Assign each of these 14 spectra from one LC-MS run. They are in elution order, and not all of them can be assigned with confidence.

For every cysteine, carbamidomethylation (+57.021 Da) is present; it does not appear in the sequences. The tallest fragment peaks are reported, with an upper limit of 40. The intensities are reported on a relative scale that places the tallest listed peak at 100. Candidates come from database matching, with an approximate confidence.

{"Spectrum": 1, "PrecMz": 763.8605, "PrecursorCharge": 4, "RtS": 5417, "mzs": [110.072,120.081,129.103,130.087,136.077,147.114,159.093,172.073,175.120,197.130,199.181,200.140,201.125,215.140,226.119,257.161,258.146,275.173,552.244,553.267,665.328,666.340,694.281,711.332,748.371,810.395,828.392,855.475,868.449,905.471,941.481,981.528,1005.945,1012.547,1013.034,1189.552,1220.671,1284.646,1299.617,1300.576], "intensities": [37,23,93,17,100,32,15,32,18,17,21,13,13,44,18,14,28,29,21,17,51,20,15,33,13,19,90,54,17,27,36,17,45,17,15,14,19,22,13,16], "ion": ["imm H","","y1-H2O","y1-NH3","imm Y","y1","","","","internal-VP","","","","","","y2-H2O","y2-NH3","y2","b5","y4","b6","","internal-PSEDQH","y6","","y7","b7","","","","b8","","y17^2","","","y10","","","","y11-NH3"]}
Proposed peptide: EHDLGIYIVPSEDQHQSEYVSAYDQK at M+2
Probability: 90%
Also possible: none
Calculated monoisotopic mass: 3049.3941 Da; Share of listed intensity explained: 63%; Stretches of unproven order: E1-G5, P10-Q16, S17-Y19, S21-A22, Y23-D24

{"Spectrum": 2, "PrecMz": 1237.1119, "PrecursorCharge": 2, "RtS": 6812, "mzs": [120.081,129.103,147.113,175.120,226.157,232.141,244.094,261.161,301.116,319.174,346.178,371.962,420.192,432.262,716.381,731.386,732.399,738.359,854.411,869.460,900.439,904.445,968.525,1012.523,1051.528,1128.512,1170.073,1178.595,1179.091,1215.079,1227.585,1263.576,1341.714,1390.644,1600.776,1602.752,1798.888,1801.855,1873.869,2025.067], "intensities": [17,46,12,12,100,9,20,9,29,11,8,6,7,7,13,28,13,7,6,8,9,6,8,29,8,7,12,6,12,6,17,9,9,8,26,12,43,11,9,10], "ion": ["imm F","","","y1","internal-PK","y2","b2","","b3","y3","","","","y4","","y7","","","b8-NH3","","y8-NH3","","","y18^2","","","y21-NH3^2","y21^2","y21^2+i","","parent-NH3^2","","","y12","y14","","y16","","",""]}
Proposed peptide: DQGFPKPTPIQCQGWPMALSGR at M+2
Probability: 99%
Also possible: none
Calculated monoisotopic mass: 2470.1886 Da; Share of listed intensity explained: 64%; Stretches of unproven order: P5-K6, P7-T8, P9-I10, Q11-W15, P16-A18

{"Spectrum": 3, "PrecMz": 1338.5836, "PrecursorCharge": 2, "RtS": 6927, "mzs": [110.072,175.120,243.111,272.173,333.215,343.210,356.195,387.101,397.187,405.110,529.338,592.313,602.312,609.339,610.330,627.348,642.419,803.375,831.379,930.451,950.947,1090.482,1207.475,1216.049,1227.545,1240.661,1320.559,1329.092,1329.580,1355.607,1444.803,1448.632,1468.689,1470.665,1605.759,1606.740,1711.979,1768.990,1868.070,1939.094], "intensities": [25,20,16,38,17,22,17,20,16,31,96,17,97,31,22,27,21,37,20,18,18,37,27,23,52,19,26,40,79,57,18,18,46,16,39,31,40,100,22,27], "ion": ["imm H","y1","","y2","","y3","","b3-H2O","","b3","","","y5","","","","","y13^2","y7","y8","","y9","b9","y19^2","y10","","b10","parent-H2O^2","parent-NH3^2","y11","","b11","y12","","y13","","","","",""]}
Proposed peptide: EDCIEEFFHLQHCVNDCVAPR at M+1
Probability: 99%
Also possible: none
Calculated monoisotopic mass: 2674.1363 Da; Share of listed intensity explained: 58%; Stretches of unproven order: E1-D2, I4-F8, N15-D16, C17-V18

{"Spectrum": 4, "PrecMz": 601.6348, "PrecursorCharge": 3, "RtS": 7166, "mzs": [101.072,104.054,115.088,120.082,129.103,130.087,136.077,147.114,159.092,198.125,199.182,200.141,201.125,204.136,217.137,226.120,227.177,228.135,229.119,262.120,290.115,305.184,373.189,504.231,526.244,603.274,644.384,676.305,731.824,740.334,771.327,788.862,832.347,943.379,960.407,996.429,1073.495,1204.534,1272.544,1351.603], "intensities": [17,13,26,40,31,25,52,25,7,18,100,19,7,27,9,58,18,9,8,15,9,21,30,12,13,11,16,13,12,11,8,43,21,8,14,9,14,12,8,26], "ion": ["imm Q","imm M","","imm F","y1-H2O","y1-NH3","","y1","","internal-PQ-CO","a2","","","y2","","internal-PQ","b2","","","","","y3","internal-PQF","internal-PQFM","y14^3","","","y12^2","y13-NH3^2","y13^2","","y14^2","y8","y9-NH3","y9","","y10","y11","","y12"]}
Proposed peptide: IIPQFMLQGGDFETGK with a sodium ion in place of a proton (+21.982 Da) (unlocalised)
Probability: 90%
Also possible: none

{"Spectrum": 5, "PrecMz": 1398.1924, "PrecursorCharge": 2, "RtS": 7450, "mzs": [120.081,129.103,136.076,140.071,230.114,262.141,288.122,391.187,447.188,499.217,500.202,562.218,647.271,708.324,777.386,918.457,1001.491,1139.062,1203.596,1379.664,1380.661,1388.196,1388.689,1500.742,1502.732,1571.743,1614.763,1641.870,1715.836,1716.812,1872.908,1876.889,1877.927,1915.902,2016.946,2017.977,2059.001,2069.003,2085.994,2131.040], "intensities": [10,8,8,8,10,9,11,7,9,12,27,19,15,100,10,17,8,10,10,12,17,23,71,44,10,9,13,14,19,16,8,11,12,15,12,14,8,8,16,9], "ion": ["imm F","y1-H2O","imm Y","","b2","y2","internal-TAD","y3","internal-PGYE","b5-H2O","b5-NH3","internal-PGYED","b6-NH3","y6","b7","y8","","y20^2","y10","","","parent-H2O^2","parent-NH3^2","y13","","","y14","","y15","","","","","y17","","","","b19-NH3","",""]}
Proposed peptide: QTTADFLTSLTNPAEREPLPGYEDK at M+2
Probability: 85%
Also possible: QTTADFLTSLTN[+0.9840]PAEREPLPGYEDK at M+1 (15%)
Calculated monoisotopic mass: 2792.3505 Da; Share of listed intensity explained: 72%; Stretches of unproven order: Q1-T2, T3-D5, F6-L7, S9-L10, P13-E15, R16-E17, P18-L19, P20-Y22, D24-K25

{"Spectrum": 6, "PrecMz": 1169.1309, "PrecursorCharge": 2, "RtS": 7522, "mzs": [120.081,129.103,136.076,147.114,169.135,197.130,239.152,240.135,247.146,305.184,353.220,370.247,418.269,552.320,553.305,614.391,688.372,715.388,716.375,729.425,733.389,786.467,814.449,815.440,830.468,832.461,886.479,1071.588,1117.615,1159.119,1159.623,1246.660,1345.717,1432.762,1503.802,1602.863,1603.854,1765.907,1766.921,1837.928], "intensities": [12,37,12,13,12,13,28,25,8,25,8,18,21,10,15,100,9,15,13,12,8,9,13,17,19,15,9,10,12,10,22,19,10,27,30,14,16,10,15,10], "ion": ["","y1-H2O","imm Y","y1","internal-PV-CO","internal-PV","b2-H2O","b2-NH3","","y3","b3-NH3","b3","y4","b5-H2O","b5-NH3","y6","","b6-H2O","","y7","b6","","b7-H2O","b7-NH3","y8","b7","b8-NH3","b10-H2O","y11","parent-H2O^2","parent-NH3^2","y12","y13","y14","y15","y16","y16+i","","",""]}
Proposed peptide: QKLEAYVASVESTVTDPVLSAK at M+2
Probability: 99%
Also possible: none
Calculated monoisotopic mass: 2334.2319 Da; Share of listed intensity explained: 88%; Stretches of unproven order: Q1-L3, E4-Y6, S12-V14, P17-V18, S20-A21

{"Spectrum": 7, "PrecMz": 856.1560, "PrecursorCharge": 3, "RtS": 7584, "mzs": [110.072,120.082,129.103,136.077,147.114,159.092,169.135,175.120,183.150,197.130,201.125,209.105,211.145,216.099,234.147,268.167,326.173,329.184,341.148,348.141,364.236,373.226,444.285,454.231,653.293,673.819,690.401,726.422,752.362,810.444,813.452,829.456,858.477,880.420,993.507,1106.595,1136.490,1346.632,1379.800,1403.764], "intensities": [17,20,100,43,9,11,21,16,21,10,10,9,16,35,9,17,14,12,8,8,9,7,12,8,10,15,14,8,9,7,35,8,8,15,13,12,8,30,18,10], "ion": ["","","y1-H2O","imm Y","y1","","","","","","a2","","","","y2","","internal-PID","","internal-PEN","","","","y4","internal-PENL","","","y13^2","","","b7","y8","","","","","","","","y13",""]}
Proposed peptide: DIKPENLLYVPIDLKPSANPISK at M+2
Probability: 90%
Also possible: none
Calculated monoisotopic mass: 2563.4261 Da; Share of listed intensity explained: 43%; Stretches of unproven order: D1-L7, L8-V10, P11-K15, P16-N19, P20-I21

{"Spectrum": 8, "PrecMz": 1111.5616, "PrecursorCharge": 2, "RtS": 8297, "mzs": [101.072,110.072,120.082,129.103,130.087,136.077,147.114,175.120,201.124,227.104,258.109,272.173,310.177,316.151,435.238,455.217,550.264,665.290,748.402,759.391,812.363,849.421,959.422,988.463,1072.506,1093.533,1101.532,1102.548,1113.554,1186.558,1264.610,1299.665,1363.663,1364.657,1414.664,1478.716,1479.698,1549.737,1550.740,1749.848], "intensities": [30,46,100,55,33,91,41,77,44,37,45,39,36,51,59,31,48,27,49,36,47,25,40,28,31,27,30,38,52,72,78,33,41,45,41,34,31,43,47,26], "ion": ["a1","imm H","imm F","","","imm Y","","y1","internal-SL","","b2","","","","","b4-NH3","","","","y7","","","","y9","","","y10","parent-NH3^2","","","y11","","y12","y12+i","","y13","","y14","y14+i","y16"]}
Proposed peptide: QELTSLADVYINDAFGTAHR at M+1
Probability: 99%
Also possible: none
Calculated monoisotopic mass: 2220.0811 Da; Share of listed intensity explained: 51%; Stretches of unproven order: Q1-E2, L3-T4, S5-L6, N12-D13, A14-H19

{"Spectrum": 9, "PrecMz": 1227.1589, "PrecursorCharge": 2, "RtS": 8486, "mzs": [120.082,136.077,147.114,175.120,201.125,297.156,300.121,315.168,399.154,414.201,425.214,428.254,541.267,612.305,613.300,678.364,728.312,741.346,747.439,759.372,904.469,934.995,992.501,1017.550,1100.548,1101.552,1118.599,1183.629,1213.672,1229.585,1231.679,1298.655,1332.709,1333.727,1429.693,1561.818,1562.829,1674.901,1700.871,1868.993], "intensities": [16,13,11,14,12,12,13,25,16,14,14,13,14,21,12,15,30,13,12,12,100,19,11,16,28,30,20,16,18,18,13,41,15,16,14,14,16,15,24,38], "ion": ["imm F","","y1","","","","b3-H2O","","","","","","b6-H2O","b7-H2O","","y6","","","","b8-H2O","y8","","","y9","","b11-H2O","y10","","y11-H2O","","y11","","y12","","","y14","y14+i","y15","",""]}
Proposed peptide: ESTIGAAFLTQTITIPESETTIK at M+2
Probability: 90%
Also possible: none
Calculated monoisotopic mass: 2450.2792 Da; Share of listed intensity explained: 46%; Stretches of unproven order: E1-F8, T10-Q11, P16-E17, S18-I22

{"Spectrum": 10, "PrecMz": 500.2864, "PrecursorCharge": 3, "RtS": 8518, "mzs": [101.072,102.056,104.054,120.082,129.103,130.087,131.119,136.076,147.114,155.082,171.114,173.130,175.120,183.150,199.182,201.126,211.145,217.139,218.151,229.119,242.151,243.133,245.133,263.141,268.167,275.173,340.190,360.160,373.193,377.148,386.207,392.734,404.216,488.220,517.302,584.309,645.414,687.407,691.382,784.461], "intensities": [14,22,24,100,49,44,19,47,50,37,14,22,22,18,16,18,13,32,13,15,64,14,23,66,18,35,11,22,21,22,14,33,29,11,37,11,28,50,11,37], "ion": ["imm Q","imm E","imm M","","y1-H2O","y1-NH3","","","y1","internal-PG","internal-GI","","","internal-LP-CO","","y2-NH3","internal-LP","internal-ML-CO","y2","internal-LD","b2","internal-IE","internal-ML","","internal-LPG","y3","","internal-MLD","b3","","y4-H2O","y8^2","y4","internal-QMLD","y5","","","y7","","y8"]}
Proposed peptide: IQMLDLPGIIEGAK at M+1
Probability: 99%
Also possible: none
Calculated monoisotopic mass: 1496.8273 Da; Share of listed intensity explained: 67%; Stretches of unproven order: I1-Q2, L4-L6, G8-I9

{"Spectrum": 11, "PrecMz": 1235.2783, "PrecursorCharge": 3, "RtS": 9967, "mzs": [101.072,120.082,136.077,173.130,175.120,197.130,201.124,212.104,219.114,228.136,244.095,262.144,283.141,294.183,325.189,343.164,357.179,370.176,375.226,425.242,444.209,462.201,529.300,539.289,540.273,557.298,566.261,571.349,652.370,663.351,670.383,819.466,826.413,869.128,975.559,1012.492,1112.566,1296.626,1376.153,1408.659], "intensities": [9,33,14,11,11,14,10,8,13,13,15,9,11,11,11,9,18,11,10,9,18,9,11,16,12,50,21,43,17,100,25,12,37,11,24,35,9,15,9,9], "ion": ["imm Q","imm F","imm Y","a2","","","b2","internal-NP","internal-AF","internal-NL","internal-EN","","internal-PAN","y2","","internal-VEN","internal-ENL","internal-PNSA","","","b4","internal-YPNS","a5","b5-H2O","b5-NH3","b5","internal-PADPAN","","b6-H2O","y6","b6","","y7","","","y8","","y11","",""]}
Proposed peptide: TVENLIPADPANPDSTESLIQEAGQVWYPNSAFK at M+2
Probability: 85%
Also possible: none
Calculated monoisotopic mass: 3700.7897 Da; Share of listed intensity explained: 75%; Stretches of unproven order: T1-V2, E3-N4, P7-A23, G24-V26, P29-A32, F33-K34

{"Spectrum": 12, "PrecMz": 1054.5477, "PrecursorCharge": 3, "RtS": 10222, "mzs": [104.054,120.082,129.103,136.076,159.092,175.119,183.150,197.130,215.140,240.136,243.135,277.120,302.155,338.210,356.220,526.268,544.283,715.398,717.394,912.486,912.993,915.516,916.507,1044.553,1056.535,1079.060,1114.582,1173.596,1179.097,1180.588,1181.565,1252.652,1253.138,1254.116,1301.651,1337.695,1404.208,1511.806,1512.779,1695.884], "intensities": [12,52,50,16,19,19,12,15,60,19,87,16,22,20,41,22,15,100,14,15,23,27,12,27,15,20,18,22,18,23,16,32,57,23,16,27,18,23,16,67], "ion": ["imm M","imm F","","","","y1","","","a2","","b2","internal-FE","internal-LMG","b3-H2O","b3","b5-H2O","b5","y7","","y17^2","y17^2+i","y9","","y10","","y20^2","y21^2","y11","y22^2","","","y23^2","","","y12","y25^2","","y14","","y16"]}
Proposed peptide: ELLMGIFEAGFEKPSPIQEESIPMALAGR at M+1
Probability: 99%
Also possible: none
Calculated monoisotopic mass: 3159.5984 Da; Share of listed intensity explained: 71%; Stretches of unproven order: E1-L2, G10-E12, P14-S15, P16-I17, S21-I22, P23-G28

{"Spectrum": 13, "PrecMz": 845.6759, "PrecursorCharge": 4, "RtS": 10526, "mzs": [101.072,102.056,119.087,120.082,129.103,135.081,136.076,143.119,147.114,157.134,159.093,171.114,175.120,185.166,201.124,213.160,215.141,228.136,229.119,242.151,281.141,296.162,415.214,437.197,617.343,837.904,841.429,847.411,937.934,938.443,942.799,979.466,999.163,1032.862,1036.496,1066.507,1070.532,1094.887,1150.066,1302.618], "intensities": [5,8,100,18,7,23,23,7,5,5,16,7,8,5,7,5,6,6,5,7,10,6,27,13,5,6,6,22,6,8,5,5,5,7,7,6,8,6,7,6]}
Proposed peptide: not identified

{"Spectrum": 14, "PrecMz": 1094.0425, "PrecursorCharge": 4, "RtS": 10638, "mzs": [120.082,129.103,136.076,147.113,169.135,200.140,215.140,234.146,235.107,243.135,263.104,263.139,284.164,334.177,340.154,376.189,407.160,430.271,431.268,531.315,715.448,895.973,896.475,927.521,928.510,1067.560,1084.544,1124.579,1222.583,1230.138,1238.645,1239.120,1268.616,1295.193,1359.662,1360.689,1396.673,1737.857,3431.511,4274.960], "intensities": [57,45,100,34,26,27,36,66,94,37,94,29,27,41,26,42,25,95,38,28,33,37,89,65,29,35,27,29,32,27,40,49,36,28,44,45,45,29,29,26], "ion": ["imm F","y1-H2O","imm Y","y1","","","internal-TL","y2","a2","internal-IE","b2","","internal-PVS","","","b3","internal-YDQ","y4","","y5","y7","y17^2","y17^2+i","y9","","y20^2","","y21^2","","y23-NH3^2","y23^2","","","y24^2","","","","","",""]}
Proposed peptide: DFLSADEGAEYDQVIEIDLNTLEPHINGPFTPDLATPVSK at M+2
Probability: 90%
Also possible: none
Calculated monoisotopic mass: 4370.1118 Da; Share of listed intensity explained: 67%; Stretches of unproven order: D1-F2, S4-E16, D18-L19, T21-E23, P24-T31, P32-D33, L34-A35, P37-V38

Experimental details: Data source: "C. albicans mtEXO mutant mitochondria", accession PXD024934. This sample is of Candida albicans origin. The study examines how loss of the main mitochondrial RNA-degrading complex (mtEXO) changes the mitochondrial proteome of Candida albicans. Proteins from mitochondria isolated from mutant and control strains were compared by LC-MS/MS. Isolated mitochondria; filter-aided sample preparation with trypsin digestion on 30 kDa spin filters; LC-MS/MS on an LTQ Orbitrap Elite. The peptides come from proteins digested with trypsin. Instrument and fragmentation method: LTQ Orbitrap Elite, HCD.